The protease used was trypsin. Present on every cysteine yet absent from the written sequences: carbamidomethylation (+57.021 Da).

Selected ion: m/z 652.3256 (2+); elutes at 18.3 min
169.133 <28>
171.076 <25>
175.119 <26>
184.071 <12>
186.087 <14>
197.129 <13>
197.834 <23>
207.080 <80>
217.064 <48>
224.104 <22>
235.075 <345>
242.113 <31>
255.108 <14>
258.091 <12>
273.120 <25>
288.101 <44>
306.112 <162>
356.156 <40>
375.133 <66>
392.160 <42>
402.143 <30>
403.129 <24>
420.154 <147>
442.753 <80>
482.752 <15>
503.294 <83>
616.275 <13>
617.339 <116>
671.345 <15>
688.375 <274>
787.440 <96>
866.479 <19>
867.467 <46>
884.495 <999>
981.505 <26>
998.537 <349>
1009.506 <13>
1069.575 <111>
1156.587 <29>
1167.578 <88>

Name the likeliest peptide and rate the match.
M[Oxidation]SANPVANGGTIR
How sure: 99%
Next best: none close

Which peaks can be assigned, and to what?
169.133,PV-CO internal
171.076,b2-CH4SO
175.119,y1
186.087,AN internal
197.129,PV internal
207.080,a2
217.064,b2-H2O
235.075,b2
242.113,b3-CH4SO
255.108,SAN-H2O internal
273.120,SAN internal
288.101,b3-H2O
306.112,b3
356.156,b4-CH4SO
392.160,a4
402.143,b4-H2O
403.129,b4-NH3
420.154,b4
442.753,y9(2+)
503.294,y5
616.275,b6
617.339,y6
671.345,y7-NH3
688.375,y7
787.440,y8
866.479,y9-H2O
867.467,y9-NH3
884.495,y9
981.505,y10-NH3
998.537,y10
1069.575,y11

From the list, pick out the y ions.
y1, y5, y6, y7, y8, y9, y10 and y11.

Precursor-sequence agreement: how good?
The m/z should be 652.3248 in theory, so the error is +1.2 ppm.

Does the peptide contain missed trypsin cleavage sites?
No missed cleavages.